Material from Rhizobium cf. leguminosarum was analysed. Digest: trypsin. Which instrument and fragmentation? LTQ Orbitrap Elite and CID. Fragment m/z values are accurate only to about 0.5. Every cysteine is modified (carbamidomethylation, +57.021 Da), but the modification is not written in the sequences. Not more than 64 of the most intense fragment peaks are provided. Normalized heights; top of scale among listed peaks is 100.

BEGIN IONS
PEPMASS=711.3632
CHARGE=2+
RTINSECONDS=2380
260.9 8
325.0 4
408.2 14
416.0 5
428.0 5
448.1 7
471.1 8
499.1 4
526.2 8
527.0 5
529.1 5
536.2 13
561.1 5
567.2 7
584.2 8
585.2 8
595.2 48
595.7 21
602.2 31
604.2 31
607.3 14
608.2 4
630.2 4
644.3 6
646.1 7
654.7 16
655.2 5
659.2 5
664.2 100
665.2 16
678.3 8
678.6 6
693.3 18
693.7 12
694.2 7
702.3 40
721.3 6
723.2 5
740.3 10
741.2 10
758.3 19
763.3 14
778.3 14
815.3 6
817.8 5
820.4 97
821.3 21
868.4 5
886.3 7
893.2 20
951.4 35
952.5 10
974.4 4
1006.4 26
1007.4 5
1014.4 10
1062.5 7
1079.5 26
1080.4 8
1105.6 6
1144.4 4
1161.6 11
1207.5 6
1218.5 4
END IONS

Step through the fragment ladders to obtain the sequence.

The 2+ precursor at m/z 711.3632 corresponds to a neutral mass of 1420.712 Da.

y ladder, starting at 19.018 for water plus a proton, read from the C-terminus:
y ion 408.2: +389.2 = a gap, left open
y ion 536.2: +128.0 = K/Q
y ion 607.3: +71.1 = A
y ion 664.2: +56.9 = G
y ion 763.3: +99.1 = V
y ion 820.4: +57.1 = G
y ion 951.4: +131.0 = M
y ion 1079.5: +128.1 = K/Q
y ion 1207.5: +128.0 = K/Q
MH+ exceeds the last y ion by 214.2, corresponding to possibly D + V, or L/I + T

The b series is read from the N-terminus and starts from a proton (1.007):
b ion 471.1: +470.1 = a gap, left open
b ion 602.2: +131.1 = M
b ion 659.2: +57.0 = G
b ion 758.3: +99.1 = V
b ion 815.3: +57.0 = G
b ion 886.3: +71.0 = A
b ion 1014.4: +128.1 = K/Q
b ion 1161.6: +147.2 = F
b ion 1218.5: +56.9 = G
MH+ less water exceeds the last b ion by 185.2, corresponding to possibly A + N, or G + K/Q

Putting the steps together: {214.2}(K/Q)(K/Q)MGVGA(K/Q)FG{185.2}. This is not a full sequence.

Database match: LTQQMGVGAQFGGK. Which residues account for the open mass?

The gap of 214.2 is LT, calculated 214.132.
The gap of 185.2 is GK, calculated 185.116.
Total: 1420.713 Da calculated, 1420.712 Da from the precursor.

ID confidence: 99%
Matched peaks:
408.2  y4
471.1  b4
536.2  y5
584.2  b5-H2O
602.2  b5
604.2  y12++
607.3  y6
608.2  y6 isotope
654.7  y13++
659.2  b6
664.2  y7
665.2  y7 isotope
702.3  precursor-H2O++
740.3  b7-H2O
758.3  b7
763.3  y8
815.3  b8
820.4  y9
821.3  y9 isotope
868.4  b9-H2O
886.3  b9
951.4  y10
952.5  y10 isotope
1014.4  b10
1062.5  y11-NH3
1079.5  y11
1080.4  y11 isotope
1144.4  b11-NH3
1161.6  b11
1207.5  y12
1218.5  b12